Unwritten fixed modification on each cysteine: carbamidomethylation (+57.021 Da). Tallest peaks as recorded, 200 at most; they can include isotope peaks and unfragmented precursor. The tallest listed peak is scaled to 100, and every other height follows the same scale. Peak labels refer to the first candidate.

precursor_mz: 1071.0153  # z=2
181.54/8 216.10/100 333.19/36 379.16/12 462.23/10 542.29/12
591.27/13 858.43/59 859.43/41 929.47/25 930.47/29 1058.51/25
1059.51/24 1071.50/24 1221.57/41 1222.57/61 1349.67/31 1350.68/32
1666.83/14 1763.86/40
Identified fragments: 216.10 b2 | 1222.57 y11+i | 858.43 y8 | 859.43 y8+i | 1221.57 y11 | 333.19 y3 | 1350.68 y12+i | 1349.67 y12 | 930.47 y9+i | 929.47 y9 | 1058.51 y10 | 1059.51 y10+i | 591.27 y5 | 379.16 b3 | 542.29 int PTSQK | 462.23 y4
Best match: TNYPTSQKYEAPAVEETRG [very strong]
Calculated monoisotopic mass: 2140.0073 Da | Error: +4.1 ppm | Intensity explained: 87% | Precursor neutral mass: 2140.016 Da | Order not shown by the fragments: T1-N2, P4-Q7, P12-V14, T17-G19

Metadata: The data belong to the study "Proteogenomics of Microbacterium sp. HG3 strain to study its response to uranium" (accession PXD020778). The sample analysed here came from Microbacterium sp. Conditions of this sample: strain: HG3. Cleaved with trypsin. The instrument used was Q Exactive HF.